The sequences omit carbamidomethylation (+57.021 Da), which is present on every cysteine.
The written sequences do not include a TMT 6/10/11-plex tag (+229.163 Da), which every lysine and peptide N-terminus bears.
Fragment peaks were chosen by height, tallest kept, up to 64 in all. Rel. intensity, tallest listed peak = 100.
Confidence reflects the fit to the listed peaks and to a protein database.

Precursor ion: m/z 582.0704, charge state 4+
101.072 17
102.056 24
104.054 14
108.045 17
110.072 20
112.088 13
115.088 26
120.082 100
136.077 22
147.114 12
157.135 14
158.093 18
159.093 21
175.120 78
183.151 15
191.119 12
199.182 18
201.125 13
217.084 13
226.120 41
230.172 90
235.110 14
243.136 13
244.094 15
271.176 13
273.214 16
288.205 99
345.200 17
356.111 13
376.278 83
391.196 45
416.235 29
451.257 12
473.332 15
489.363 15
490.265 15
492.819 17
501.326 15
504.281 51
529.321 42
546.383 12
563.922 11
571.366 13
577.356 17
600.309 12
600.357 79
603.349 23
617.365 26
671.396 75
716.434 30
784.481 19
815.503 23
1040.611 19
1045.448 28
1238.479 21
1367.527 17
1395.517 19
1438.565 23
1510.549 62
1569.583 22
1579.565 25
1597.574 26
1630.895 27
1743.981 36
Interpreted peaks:
- 175.12: y1
- 288.21: y2
- 490.27: y4
- 603.35: y5
- 716.43: y6
- 815.50: y7
- 1040.61: y9
- 345.20: b1
- 416.24: b2
- 529.32: b3
- 600.36: b4
- 671.40: b5
- 784.48: b6
- 158.09: y1-NH3
- 271.18: y2-NH3
- 501.33: a3
- 101.07: imm Q
- 102.06: imm E
- 112.09: imm R-NH3
- 230.17: cleaved tag
Suggested sequence: DALAALEEDQPQVLISDIR (confident, 99%)
Mods: only the fixed ones | Molecular formula: C98[13C]4H170N25[15N]O35 | Monoisotopic mass: 2324.2426 Da | Bond coverage: 13 of 18 | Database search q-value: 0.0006 | From protein: DNA-binding transcriptional regulator NtrC (ntrC, Q0K993) | Residues whose order the peaks leave open: E7-Q10, P11-Q12, S16-D17

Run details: Organism(s): Cupriavidus necator H16. Experimental condition: strain: H16; material: cells. Enzymatic digestion was performed using trypsin. Spectra were acquired on Q Exactive. Fragments with a clear isotope pattern were recalculated as singly charged ions.